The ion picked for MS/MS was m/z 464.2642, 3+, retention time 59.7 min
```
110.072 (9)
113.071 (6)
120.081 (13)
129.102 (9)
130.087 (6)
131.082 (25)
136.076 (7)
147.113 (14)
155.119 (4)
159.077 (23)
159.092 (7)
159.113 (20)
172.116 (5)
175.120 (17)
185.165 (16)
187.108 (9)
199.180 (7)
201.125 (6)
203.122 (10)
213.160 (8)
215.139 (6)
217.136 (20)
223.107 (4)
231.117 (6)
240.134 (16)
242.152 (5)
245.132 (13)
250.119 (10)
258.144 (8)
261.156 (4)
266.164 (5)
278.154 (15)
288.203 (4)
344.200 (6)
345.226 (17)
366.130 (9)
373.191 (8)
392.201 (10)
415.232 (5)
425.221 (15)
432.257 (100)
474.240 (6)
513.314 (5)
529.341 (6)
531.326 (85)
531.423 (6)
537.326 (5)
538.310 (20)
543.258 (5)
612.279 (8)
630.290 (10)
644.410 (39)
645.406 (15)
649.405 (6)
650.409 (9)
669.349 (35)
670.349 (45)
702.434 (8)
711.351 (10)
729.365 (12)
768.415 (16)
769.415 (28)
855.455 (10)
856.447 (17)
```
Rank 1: MLQTSSVLVSGLR (prob. 0.99)
Monoisotopic mass: 1389.7650 Da | Precursor error: +4.2 ppm | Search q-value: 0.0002 | Source protein: Ubiquitin-like modifier-activating enzyme 1 (Uba1, Q02053) | Observed mass: 1389.771 Da
Peaks accounted for:
175.120,y1
217.136,a2
240.134,internal SGL-H2O
245.132,b2
258.144,internal SGL
266.164,y5++
288.203,y2
345.226,y3
373.191,b3
415.232,y4-NH3
432.257,y4
474.240,b4
513.314,y5-H2O
531.326,y5
543.258,b5-H2O
630.290,b6-H2O
644.410,y6
729.365,b7-H2O

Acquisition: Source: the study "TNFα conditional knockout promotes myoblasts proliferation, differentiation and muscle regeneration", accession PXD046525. This sample is of Mus musculus origin. Digestion of the proteins employed trypsin. MS/MS on Orbitrap Exploris 480, fragmentation by HCD.